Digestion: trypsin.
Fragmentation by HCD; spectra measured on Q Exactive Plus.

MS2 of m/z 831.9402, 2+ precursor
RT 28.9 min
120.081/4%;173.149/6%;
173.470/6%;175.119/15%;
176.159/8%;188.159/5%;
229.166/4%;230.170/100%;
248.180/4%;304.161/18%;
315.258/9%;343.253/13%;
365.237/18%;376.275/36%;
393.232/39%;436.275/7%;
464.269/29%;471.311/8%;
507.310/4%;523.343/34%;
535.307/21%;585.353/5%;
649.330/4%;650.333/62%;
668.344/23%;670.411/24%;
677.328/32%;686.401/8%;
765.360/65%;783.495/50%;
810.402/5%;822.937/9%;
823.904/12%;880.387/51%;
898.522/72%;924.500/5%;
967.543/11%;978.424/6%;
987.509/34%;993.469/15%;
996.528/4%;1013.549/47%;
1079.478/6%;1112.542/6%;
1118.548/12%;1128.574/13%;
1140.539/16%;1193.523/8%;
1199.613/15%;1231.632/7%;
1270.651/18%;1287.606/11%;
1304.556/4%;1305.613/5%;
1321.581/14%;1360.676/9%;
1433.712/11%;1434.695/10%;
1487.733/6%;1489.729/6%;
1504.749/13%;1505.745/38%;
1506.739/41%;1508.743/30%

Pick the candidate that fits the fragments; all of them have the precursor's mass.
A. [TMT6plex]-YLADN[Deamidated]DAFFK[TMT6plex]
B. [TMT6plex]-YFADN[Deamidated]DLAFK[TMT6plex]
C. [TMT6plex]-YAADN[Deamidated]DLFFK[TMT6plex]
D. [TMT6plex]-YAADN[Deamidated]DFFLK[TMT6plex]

Option C. Match counts for b and y ions: 8 for A, 6 for B, 18 for C and 14 for D.

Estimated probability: 0.99
Matched peaks:
  230.170 intact tag
  898.522 y5
  765.360 b5
  650.333 b4
  880.387 b6
  783.495 y4
  1013.549 y6
  393.232 b1
  376.275 y1
  523.343 y2
  464.269 b2
  670.411 y3
  535.307 b3
  1270.651 y9
  365.237 a1
  1140.539 b8
  993.469 b7
  1199.613 y8
  1128.574 y7
  1287.606 b9
  822.937 precursor-H2O 2+
  436.275 a2
  1112.542 a8
  120.081 imm F
  507.310 a3
  996.528 y6-NH3